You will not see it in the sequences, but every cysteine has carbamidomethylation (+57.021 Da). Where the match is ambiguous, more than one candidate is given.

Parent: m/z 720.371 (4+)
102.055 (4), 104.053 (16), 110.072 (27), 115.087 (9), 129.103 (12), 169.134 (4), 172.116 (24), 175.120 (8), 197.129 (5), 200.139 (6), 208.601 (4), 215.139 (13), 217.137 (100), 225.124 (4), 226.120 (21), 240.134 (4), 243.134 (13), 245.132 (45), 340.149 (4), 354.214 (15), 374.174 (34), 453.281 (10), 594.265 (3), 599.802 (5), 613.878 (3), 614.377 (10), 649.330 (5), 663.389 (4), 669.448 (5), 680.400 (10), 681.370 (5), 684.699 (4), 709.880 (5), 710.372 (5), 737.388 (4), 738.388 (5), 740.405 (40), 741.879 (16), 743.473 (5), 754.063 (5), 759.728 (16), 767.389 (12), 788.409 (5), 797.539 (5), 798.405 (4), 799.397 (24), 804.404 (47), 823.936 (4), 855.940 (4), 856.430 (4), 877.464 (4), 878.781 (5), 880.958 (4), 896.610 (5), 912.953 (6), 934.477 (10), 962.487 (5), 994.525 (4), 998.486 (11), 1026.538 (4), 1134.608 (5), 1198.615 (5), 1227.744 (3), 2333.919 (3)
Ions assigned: 175.120 -> y1, 594.265 -> y6, 804.404 -> y8, 998.486 -> y10, 1198.615 -> y12, 599.802 -> y12++, 649.330 -> y13++, 741.879 -> y16++, 799.397 -> y17++, 855.940 -> y18++, 912.953 -> y19++, 962.487 -> y20++, 1026.538 -> y21++, 684.699 -> y21+++, 759.728 -> y23+++, 878.781 -> y26+++, 245.132 -> b2, 374.174 -> b3, 740.405 -> y8-CH4SO, 877.464 -> y9-CH4SO, 709.880 -> y16-CH4SO++, 767.389 -> y17-CH4SO++, 823.936 -> y18-CH4SO++, 880.958 -> y19-CH4SO++, 1134.608 -> b22-NH3++, 217.137 -> a2, 215.139 -> int. LE-CO, 225.124 -> int. LE-H2O, 226.120 -> int. PQ, 243.134 -> int. LE, 354.214 -> int. PQK, 453.281 -> int. PQKV, 102.055 -> imm(E), 104.053 -> imm(M), 110.072 -> imm(H)
Best match: MLEIDPQKVNIN(deam)GGAVSLGHPIGM(ox)SGAR
Assignment confidence: 99%
Modified residues: deamidation on N12 and oxidation on M24
Theoretical neutral mass: 2877.4477 Da
Share of listed intensity explained: 76%
Cleavages seen: 15 of 27
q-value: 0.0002
Protein: Acetyl-CoA acetyltransferase, mitochondrial (ACAT1, P24752)
Location: 366-393
Species: Homo sapiens
Order taken from the database: M1-L2, I4-D5, P6-Q7, G13-A15, S17-L18, G19-H20, P21-I22, G23-A27

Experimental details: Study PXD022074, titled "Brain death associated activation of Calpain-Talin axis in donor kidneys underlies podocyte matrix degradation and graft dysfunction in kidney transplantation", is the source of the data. The biological material was derived from Homo sapiens. Sample conditions: run type: fraction series; material: kidney cortex biopsy, pooled; fraction: gel slice 15. Cleaved with trypsin. The instrument used was Q Exactive HF.